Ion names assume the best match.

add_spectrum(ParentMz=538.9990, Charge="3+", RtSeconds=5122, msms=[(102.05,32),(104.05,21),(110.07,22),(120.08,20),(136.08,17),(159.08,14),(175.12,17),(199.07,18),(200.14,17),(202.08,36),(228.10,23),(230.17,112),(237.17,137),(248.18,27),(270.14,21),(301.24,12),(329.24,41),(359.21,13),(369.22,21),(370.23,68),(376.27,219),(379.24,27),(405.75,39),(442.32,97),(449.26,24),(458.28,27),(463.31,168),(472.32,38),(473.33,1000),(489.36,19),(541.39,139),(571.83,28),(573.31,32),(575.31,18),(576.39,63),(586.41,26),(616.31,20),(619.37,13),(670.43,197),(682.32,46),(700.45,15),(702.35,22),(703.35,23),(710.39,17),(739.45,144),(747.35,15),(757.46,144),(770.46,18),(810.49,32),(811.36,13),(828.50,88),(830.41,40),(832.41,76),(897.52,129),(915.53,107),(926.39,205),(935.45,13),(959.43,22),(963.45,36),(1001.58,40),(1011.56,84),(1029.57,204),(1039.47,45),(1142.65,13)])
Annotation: 102.05 [immonium E], 159.08 [int(SA)], 202.08 [int(SN)], 230.17 [tag ion], 237.17 [y2^2+], 301.24 [a1], 329.24 [b1], 376.27 [y1], 442.32 [b2], 473.33 [y2], 541.39 [b3], 586.41 [y3], 670.43 [b4], 700.45 [y4], 739.45 [b5-H2O], 757.46 [b5], 770.46 [y5-NH3], 810.49 [b6-H2O], 828.50 [b6], 897.52 [b7-H2O], 915.53 [b7], 1001.58 [a8], 1011.56 [b8-H2O], 1029.57 [b8], 1142.65 [b9]
Sequence: [TMT6plex]-VIVESASNIPK[TMT6plex]
Probability: 0.99
Alternative assignments: none
Modifications: a TMT 6/10/11-plex tag on the N-terminus and a TMT 6/10/11-plex tag on K11
Monoisotopic mass: 1613.9758 Da
Precursor error: -0.4 ppm
Share of listed intensity explained: 69%
Backbone bonds with an ion: 10 of 10
Protein's organism: Felis catus
Measured neutral mass: 1613.975 Da
Residues the ladder does not order: none

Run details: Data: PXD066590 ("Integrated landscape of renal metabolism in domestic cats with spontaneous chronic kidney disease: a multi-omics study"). Sample origin: Felis catus. Experimental condition: material: kidney cortex. Enzyme: trypsin. The instrument used was Orbitrap Fusion Lumos.